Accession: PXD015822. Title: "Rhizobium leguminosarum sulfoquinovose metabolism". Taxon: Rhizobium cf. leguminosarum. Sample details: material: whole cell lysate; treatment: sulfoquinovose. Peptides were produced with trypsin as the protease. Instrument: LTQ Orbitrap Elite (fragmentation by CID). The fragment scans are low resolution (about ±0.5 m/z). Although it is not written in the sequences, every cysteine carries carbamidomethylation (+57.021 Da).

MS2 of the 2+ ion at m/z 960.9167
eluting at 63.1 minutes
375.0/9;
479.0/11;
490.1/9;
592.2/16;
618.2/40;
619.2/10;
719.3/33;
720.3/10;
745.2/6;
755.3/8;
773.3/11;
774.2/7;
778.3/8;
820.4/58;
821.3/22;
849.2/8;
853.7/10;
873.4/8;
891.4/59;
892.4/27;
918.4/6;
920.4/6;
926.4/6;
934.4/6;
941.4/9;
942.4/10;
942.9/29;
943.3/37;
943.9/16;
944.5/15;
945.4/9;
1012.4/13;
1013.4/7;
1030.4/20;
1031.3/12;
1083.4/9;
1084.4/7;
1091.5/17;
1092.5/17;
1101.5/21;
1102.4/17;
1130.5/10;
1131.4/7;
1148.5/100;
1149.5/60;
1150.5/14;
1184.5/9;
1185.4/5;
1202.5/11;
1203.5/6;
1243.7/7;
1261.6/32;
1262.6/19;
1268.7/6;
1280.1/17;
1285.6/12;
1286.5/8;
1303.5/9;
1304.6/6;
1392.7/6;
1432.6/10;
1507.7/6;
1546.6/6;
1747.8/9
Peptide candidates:
1. YSYDMLGEAATTGADAER (prob. 0.99)
Monoisotopic mass: 1919.8207 Da
Explained intensity: 72%
Cleavages seen: 11 of 17
Observed mass: 1919.819 Da
Residues the ladder does not order: Y1-Y3, E8-A9, G13-A14, A16-R18
Fragment assignments:
375.0/9 unassigned;
479.0/11 unassigned;
490.1/9 y4;
592.2/16 unassigned;
618.2/40 y6;
619.2/10 y6 13C;
719.3/33 y7;
720.3/10 y7 13C;
745.2/6 unassigned;
755.3/8 b6-H2O;
773.3/11 b6;
774.2/7 unassigned;
778.3/8 unassigned;
820.4/58 y8;
821.3/22 y8 13C;
849.2/8 unassigned;
853.7/10 unassigned;
873.4/8 y9-H2O;
891.4/59 y9;
892.4/27 y9 13C;
918.4/6 unassigned;
920.4/6 unassigned;
926.4/6 unassigned;
934.4/6 unassigned;
941.4/9 b8-H2O;
942.4/10 b8-NH3;
942.9/29 unassigned;
943.3/37 unassigned;
943.9/16 unassigned;
944.5/15 unassigned;
945.4/9 unassigned;
1012.4/13 b9-H2O;
1013.4/7 b9-H2O 13C;
1030.4/20 b9;
1031.3/12 b9 13C;
1083.4/9 b10-H2O;
1084.4/7 b10-H2O 13C;
1091.5/17 y11;
1092.5/17 unassigned;
1101.5/21 b10;
1102.4/17 b10 13C;
1130.5/10 y12-H2O;
1131.4/7 unassigned;
1148.5/100 y12;
1149.5/60 y12 13C;
1150.5/14 unassigned;
1184.5/9 b11-H2O;
1185.4/5 b11-H2O 13C;
1202.5/11 b11;
1203.5/6 b11 13C;
1243.7/7 y13-H2O;
1261.6/32 y13;
1262.6/19 y13 13C;
1268.7/6 unassigned;
1280.1/17 unassigned;
1285.6/12 b12-H2O;
1286.5/8 b12-H2O 13C;
1303.5/9 b12;
1304.6/6 b12 13C;
1392.7/6 y14;
1432.6/10 unassigned;
1507.7/6 y15;
1546.6/6 b15;
1747.8/9 unassigned